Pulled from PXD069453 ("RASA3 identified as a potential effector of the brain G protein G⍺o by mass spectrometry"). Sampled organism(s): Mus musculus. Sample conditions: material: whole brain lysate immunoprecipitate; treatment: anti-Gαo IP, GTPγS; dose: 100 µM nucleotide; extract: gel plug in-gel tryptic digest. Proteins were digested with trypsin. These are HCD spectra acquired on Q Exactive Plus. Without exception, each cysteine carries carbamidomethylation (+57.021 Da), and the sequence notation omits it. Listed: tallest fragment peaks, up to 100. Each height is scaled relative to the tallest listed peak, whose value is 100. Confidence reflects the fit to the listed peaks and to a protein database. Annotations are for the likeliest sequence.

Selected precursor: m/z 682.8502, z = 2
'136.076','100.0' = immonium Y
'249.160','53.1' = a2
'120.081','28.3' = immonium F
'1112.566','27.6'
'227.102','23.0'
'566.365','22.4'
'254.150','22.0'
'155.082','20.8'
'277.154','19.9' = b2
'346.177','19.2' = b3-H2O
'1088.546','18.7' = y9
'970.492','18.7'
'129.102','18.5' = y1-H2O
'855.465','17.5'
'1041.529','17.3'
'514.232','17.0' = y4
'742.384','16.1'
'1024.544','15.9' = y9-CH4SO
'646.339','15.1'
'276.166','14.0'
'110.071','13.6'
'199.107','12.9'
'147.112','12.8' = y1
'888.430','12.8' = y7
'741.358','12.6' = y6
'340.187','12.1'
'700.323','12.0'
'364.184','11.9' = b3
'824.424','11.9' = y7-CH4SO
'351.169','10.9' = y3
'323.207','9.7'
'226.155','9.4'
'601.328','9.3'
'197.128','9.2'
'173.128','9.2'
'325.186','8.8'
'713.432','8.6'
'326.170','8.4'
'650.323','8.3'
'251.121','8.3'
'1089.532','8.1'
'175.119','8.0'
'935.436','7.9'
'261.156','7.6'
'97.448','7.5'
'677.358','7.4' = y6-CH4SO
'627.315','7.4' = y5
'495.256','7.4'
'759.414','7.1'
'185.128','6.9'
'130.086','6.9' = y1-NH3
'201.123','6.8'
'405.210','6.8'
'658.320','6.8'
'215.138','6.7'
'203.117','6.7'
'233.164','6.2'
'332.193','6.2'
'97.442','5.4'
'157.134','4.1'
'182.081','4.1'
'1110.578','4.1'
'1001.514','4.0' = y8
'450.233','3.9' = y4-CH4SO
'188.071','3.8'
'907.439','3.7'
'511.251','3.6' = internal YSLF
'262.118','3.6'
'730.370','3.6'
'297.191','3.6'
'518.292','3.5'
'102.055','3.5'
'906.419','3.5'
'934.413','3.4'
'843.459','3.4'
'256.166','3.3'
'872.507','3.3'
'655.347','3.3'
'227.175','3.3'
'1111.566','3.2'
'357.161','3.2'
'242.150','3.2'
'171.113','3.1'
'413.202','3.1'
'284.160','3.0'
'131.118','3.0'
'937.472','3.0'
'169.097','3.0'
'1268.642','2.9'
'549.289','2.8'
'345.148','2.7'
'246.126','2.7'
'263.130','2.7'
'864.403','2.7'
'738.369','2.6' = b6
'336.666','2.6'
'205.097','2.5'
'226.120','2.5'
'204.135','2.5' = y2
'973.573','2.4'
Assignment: IYSLFNLYM[+15.9949]GK (99%)
Mods: oxidation on M9
Elemental formula: C65H97N13O17S
Theoretical neutral mass: 1363.6846 Da
Precursor mass error: +0.9 ppm
Cleavages seen: 9 of 10
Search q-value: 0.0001
From protein: Ras GTPase-activating protein 3 (Rasa3, Q60790)
Protein positions: 733-743
Taxon: Mus musculus